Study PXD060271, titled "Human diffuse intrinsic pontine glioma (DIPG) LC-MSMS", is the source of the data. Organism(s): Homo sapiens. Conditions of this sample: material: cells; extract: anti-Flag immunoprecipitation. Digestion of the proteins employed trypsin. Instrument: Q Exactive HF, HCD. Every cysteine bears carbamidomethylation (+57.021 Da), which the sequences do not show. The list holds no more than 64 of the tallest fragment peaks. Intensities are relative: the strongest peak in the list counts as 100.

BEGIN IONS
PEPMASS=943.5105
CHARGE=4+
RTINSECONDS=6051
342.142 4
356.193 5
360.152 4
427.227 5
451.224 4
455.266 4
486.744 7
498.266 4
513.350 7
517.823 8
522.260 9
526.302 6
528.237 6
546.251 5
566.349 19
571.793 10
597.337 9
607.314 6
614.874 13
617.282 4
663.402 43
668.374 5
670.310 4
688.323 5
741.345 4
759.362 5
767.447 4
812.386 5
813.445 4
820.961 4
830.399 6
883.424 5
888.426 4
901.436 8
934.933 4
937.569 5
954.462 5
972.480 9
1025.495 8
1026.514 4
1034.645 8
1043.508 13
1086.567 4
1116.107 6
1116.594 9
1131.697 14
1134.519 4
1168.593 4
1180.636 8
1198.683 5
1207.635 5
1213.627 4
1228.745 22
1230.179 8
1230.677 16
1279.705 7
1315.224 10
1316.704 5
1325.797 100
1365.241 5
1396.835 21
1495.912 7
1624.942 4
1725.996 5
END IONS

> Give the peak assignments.
342.142 [b5-H2O], 360.152 [b5], 513.350 [y4], 517.823 [y9++], 528.237 [b7-H2O], 546.251 [b7], 566.349 [y10++], 614.874 [y11++], 617.282 [b8], 663.402 [y12++], 670.310 [b9-H2O], 688.323 [b9], 741.345 [b10-H2O], 759.362 [b10], 812.386 [b11-H2O], 830.399 [b11], 883.424 [b12-H2O], 901.436 [b12], 937.569 [y8], 954.462 [b13-H2O], 972.480 [b13], 1025.495 [b14-H2O], 1034.645 [y9], 1043.508 [b14], 1116.107 [y21++], 1131.697 [y10], 1180.636 [y22++], 1213.627 [b16], 1228.745 [y11], 1230.179 [y23++], 1230.677 [y23++ isotope], 1279.705 [y24++], 1315.224 [y25++], 1325.797 [y12], 1396.835 [y13], 1495.912 [y14], 1624.942 [y15], 1725.996 [y16]

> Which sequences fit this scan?
GSSGASVAAAAAAAVAVVESM[+15.9949]VTATEVAPPPPPVEVPIRK
Confidence in the match: confident
Other candidates: -